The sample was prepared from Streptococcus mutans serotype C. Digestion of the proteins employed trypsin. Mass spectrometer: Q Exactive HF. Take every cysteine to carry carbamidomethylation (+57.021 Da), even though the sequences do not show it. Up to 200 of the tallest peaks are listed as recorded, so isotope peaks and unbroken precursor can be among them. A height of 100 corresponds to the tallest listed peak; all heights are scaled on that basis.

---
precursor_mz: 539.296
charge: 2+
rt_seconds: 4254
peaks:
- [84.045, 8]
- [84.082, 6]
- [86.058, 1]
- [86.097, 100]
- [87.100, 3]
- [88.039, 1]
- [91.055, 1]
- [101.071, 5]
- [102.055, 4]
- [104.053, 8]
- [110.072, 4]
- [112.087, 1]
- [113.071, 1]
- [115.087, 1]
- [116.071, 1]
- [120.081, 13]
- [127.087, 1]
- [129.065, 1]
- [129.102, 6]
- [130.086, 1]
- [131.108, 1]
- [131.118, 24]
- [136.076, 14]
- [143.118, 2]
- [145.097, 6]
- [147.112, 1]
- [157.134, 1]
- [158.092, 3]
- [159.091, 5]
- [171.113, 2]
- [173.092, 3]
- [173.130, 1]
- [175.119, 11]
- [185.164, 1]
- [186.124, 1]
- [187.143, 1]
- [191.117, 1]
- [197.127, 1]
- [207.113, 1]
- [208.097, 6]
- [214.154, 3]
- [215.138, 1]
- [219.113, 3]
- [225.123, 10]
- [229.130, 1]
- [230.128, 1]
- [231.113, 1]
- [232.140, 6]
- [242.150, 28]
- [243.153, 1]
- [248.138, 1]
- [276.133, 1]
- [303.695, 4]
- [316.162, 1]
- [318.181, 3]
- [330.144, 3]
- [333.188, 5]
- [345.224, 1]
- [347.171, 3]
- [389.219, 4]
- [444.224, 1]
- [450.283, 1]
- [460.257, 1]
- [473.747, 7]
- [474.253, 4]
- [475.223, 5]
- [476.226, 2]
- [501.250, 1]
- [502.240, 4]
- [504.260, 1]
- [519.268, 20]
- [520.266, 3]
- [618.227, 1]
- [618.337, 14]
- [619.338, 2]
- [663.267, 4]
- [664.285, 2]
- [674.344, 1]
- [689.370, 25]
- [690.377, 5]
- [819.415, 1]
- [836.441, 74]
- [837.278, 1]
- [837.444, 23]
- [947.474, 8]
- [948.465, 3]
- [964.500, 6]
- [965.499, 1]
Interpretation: IQFAVWSAR
Assignment confidence: 99%
Runners-up: none found
Modifications: none
Chemical formula: C51H76N14O12
Explained intensity: 75%
Assignments:
immonium Q-NH3 84.045
immonium L/I 86.097
immonium L/I M+1 87.100
immonium Q 101.071
immonium R-NH3 112.087
immonium F 120.081
AV-CO internal 143.118
y1-NH3 158.092
immonium W 159.091
AV internal 171.113
y1 175.119
FA-CO internal 191.117
a2 214.154
FA internal 219.113
b2-NH3 225.123
y2-NH3 229.130
b2 242.150
b2 M+1 243.153
QF-CO internal 248.138
QF internal 276.133
y3-NH3 316.162
FAV internal 318.181
y3 333.188
QFA internal 347.171
b3 389.219
AVWS internal 444.224
b4 460.257
y8-H2O^2+ 473.747
y8-H2O^2+ M+1 474.253
y4-NH3 502.240
FAVW internal 504.260
y4 519.268
y4 M+1 520.266
y5 618.337
y5 M+1 619.338
y6 689.370
y6 M+1 690.377
y7-NH3 819.415
y7 836.441
y7 M+1 837.444
y8-NH3 947.474
y8 964.500
y8 M+1 965.499